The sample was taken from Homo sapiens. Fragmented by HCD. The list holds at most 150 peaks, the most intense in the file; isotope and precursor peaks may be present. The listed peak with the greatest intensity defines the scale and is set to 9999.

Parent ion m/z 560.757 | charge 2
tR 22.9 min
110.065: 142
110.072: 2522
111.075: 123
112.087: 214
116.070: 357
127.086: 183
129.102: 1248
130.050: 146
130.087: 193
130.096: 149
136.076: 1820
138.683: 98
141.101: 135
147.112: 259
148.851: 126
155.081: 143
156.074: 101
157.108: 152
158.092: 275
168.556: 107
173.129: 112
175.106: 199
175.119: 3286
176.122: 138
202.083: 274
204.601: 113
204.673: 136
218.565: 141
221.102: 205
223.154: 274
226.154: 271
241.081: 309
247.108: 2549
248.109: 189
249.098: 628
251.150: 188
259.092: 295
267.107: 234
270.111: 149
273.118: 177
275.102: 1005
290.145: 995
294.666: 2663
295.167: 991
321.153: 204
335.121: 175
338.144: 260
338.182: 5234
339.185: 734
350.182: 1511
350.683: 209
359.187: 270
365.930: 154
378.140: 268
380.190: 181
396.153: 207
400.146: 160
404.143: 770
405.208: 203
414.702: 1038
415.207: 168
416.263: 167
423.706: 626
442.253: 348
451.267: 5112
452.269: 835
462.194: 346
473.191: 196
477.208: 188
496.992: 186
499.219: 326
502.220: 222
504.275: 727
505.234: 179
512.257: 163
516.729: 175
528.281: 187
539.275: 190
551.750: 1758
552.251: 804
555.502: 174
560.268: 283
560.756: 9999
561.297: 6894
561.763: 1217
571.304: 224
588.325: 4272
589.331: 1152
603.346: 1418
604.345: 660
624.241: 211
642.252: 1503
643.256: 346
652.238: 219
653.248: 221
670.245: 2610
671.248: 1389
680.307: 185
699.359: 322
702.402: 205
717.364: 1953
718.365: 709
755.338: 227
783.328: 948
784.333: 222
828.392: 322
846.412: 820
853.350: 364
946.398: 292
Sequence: [Gln->pyro-Glu]-QYEEHIYR
How sure: confident, 99%
Modified residues: cyclisation to pyroglutamate on the N-terminus; Elemental formula: C51H69N13O16; Calculated monoisotopic mass: 1119.4985 Da; Protein's organism: Homo sapiens
Matched peaks: 175.12 (y_1), 338.18 (y_2), 451.27 (y_3), 588.33 (y_4), 294.67 (y_4^2), 717.36 (y_5), 359.19 (y_5^2), 846.41 (y_6), 423.71 (y_6^2), 505.23 (y_7^2), 275.10 (b_2), 404.14 (b_3), 670.25 (b_5), 783.33 (b_6), 946.40 (b_7), 157.11 (y_1-18), 158.09 (y_1-17), 321.15 (y_2-17), 571.30 (y_4-17), 699.36 (y_5-18), 350.18 (y_5-18^2), 828.39 (y_6-18), 414.70 (y_6-18^2), 652.24 (b_5-18), 247.11 (a_2), 642.25 (a_5), 755.34 (a_6), 551.75 (parent-18^2), 560.76 (parent^2), 223.15 (int HI-28), 241.08 (int EE-18), 249.10 (int EH-18), 251.15 (int HI), 259.09 (int EE), 267.11 (int EH), 378.14 (int EEH-18), 380.19 (int EHI), 396.15 (int EEH), 110.07 (imm(H)), 112.09 (imm(R-17)), 136.08 (imm(Y)), 111.08 (imm(H) isotope), 176.12 (y_1 isotope), 248.11 (a_2 isotope), 295.17 (y_4^2 isotope), 339.19 (y_2 isotope), 350.68 (y_5-18^2 isotope), 415.21 (y_6-18^2 isotope), 452.27 (y_3 isotope), 552.25 (parent-18^2 isotope), 589.33 (y_4 isotope), 643.26 (a_5 isotope), 671.25 (b_5 isotope), 718.37 (y_5 isotope), 784.33 (b_6 isotope)